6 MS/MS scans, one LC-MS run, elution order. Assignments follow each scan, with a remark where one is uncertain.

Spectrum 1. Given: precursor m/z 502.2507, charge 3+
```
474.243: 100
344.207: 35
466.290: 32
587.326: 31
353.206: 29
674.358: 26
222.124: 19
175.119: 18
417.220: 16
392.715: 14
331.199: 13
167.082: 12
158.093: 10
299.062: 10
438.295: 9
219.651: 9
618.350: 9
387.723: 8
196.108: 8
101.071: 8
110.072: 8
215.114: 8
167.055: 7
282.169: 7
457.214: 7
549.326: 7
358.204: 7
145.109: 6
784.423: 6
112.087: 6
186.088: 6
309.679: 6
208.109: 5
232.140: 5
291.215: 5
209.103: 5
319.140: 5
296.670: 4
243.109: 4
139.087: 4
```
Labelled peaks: immonium Q 101.071 | immonium H 110.072 | immonium R-NH3 112.087 | intact tag 145.109 | y1-NH3 158.093 | y1 175.119 | int(GQ) 186.088 | y2-NH3 215.114 | y2 232.140 | int(GGQ) 243.109 | b1 282.169 | b2 353.206 | y4 417.220 | a3 438.295 | y5-NH3 457.214 | b3 466.290 | y5 474.243 | b4-H2O 549.326 | y6 587.326 | y7 674.358
Match: [iTRAQ4plex]-HALTS[Phospho]PSLGGQGR
How sure: moderate, 75%
Other candidates: [iTRAQ4plex]-HALT[Phospho]SPSLGGQGR, very low, 20%

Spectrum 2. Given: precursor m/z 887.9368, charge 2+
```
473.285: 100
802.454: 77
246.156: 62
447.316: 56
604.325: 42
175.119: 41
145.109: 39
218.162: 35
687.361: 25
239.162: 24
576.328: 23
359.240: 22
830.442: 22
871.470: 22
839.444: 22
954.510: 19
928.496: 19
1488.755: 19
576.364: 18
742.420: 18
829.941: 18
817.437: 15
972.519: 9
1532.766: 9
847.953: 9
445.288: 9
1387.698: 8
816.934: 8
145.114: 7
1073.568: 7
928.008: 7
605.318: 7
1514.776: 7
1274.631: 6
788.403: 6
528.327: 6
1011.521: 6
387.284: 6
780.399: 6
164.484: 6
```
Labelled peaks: intact tag 145.109 | y1 175.119 | a1 218.162 | b1 246.156 | b2 359.240 | a3 445.288 | y2 447.316 | b3 473.285 | a4 576.328 | y3 576.364 | b4 604.325 | b5-H2O 687.361 | b6-H2O 788.403 | y5 802.454 | y6-H3PO4 871.470 | y7-H3PO4 972.519 | y8-H3PO4 1073.568
Match: [iTRAQ4plex]-TLNMTTS[Phospho]PEEK[iTRAQ4plex]R
How sure: high, 95%

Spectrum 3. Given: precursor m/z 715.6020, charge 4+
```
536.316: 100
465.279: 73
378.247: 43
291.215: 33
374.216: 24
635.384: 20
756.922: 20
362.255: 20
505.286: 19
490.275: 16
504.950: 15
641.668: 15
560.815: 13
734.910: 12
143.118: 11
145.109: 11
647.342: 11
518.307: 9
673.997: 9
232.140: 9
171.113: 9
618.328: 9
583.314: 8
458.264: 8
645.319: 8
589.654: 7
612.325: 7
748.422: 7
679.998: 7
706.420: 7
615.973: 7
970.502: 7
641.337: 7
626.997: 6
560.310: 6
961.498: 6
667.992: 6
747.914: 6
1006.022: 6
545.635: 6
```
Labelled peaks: int(AV-CO) 143.118 | intact tag 145.109 | int(AV) 171.113 | b1 232.140 | y1 291.215 | y2 378.247 | y3 465.279 | y4-H2O 518.307 | y4 536.316 | b4 560.310 | y5 635.384 | y6 706.420
Match: [iTRAQ4plex]-SIQSVK[iTRAQ4plex]TSRDAS[Phospho]PSS[Phospho]SSAVASSK[iTRAQ4plex]
How sure: very low, 10%
Other candidates: [iTRAQ4plex]-SIQSVK[iTRAQ4plex]TSRDAS[Phospho]PS[Phospho]SSSAVASSK[iTRAQ4plex], very low, 10%; [iTRAQ4plex]-SIQSVK[iTRAQ4plex]TS[Phospho]RDAS[Phospho]PSSSSAVASSK[iTRAQ4plex], very low, 10%; [iTRAQ4plex]-SIQSVK[iTRAQ4plex]TSRDAS[Phospho]PSSSS[Phospho]AVASSK[iTRAQ4plex], very low, 10%

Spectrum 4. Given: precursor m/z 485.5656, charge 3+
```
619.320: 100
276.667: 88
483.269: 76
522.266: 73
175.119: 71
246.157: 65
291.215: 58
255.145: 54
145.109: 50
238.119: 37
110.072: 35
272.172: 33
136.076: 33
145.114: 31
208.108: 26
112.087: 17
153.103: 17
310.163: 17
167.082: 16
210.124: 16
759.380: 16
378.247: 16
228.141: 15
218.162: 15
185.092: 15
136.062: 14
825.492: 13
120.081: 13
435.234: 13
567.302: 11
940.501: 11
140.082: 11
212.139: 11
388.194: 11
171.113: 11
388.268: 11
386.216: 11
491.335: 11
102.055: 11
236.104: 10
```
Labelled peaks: immonium R-NH3 112.087 | immonium Y 136.076 | intact tag 145.109 | int(PS-H2O) 167.082 | y1 175.119 | int(PS) 185.092 | a1 218.162 | b1 246.157 | y2-NH3 255.145 | y2 272.172 | y5(2+) 310.163 | y3 435.234 | b4-H3PO4 483.269 | y4 522.266 | y5 619.320 | y7-H2O 759.380
Match: [iTRAQ4plex]-TPGT[Phospho]PGTPSYPR
How sure: high, 85%
Other candidates: [iTRAQ4plex]-TPGTPGT[Phospho]PSYPR, very low, 15%

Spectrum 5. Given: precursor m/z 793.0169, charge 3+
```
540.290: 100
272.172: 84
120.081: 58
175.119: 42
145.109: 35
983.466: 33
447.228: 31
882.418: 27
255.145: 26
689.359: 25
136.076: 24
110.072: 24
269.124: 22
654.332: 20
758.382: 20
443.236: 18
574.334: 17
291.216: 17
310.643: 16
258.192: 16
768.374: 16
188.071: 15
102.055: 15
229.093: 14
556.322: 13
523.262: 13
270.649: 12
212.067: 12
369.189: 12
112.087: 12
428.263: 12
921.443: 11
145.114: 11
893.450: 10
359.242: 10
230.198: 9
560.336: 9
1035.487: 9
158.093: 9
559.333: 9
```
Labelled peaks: immonium R-NH3 112.087 | immonium F 120.081 | immonium Y 136.076 | intact tag 145.109 | y1-NH3 158.093 | y1 175.119 | int(NN) 229.093 | a1 230.198 | y2-NH3 255.145 | b1 258.192 | int(NPG) 269.124 | y5(2+) 270.649 | y2 272.172 | b2 359.242 | y3-NH3 369.189 | b3-H2O 428.263 | y4 443.236 | y5-NH3 523.262 | y5 540.290 | b4-H2O 556.322 | b4 574.334 | y6 654.332 | b5 689.359 | b6-H3PO4 758.382 | y7 768.374 | y8 882.418 | b7-H3PO4 921.443 | y9 983.466 | b8-H3PO4 1035.487
Match: [iTRAQ4plex]-LTSQDS[Phospho]YNNFTNNNPGNPR
How sure: very high, 99%

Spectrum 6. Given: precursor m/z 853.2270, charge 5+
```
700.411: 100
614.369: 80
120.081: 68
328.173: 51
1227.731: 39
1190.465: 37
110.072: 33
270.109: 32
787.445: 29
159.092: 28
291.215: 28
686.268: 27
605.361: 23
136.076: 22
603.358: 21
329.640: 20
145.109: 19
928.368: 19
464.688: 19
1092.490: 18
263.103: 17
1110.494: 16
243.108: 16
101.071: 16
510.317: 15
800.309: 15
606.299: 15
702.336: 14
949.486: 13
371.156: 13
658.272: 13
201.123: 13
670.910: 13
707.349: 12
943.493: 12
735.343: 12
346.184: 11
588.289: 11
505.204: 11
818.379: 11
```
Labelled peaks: immonium Q 101.071 | immonium H 110.072 | immonium F 120.081 | immonium Y 136.076 | intact tag 145.109 | immonium W 159.092 | int(NQ) 243.108 | int(FD) 263.103 | int(PGD) 270.109 | y1 291.215 | b3-H3PO4 328.173 | int(PGDT) 371.156 | int(NQFD) 505.204 | b5-H3PO4 588.289 | y4 603.358 | y9-H2O(2+) 605.361 | y9(2+) 614.369 | a5 658.272 | y10(2+) 670.910 | b5 686.268 | y5 700.411 | b6-H3PO4 702.336 | y6 787.445 | b6 800.309 | b7 928.368 | y26(3+) 949.486 | b9-H3PO4 1092.490 | b9 1190.465 | y9 1227.731
Match: [iTRAQ4plex]-GGS[Phospho]PYNQFDIIPGDTLGGHTGPAGDSWLPAK[iTRAQ4plex]SPPTNK[iTRAQ4plex]
How sure: high, 90%

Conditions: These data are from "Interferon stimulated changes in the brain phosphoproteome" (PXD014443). The origin of the sample is Mus musculus. Recorded for this sample: material: primary astrocytes; extract: singly phosphorylated peptides; fraction: 2. Proteins were cut into peptides with trypsin. Source instrument: Q Exactive.